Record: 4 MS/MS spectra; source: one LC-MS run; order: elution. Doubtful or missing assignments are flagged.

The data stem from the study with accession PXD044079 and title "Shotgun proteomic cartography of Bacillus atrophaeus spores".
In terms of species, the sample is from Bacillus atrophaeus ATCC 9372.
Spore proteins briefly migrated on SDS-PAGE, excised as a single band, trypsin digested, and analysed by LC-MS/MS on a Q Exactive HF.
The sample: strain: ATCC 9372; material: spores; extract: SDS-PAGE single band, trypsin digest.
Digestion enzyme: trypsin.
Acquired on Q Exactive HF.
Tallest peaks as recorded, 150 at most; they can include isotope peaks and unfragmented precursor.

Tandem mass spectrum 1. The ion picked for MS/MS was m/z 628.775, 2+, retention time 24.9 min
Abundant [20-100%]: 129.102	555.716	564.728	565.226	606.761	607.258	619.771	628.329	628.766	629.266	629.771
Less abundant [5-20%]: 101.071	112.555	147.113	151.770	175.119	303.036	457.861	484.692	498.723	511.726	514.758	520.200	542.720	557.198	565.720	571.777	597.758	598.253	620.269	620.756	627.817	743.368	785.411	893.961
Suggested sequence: no peptide assigned

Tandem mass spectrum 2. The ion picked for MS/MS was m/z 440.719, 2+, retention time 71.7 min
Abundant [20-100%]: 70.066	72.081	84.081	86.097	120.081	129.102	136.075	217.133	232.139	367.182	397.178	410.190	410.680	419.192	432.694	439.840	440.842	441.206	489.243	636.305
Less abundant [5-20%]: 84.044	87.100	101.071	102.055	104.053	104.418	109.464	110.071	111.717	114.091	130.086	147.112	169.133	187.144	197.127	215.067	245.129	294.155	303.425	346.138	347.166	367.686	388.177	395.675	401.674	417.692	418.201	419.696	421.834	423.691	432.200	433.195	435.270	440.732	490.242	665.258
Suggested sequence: unknown

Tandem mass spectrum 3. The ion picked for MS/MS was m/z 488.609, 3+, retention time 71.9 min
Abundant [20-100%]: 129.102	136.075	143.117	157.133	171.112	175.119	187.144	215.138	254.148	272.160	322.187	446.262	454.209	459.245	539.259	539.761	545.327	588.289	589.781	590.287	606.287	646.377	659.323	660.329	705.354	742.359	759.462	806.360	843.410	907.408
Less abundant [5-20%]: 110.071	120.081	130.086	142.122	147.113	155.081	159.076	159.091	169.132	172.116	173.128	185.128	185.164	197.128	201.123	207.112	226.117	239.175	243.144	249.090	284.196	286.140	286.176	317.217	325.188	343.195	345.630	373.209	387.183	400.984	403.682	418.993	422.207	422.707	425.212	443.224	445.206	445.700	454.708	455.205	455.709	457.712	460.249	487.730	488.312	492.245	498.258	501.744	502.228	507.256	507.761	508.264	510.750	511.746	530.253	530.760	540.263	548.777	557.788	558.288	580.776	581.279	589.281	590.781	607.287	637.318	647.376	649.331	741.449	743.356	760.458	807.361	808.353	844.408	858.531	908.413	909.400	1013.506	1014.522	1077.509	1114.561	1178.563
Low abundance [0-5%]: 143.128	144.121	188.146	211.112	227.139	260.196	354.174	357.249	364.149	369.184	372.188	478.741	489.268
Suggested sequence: no reliable match
Part of the spectrum fits: VALTGLTM(ox)AEHFR (3+, m/z 487.92): b(2) 171.112, y(1) 175.119, b(3) 284.196, y(2) 322.187, y(3) 459.245, y(4) 588.289, y(5) 659.323, y(6) 806.360, y(7) 907.408, y(9) 1077.509, y(10) 1178.563

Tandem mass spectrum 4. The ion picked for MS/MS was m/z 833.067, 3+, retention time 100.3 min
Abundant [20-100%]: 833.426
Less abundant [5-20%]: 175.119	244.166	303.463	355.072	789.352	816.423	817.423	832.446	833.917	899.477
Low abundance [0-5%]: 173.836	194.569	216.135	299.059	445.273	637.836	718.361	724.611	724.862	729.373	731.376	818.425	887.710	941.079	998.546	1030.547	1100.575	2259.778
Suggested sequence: not identified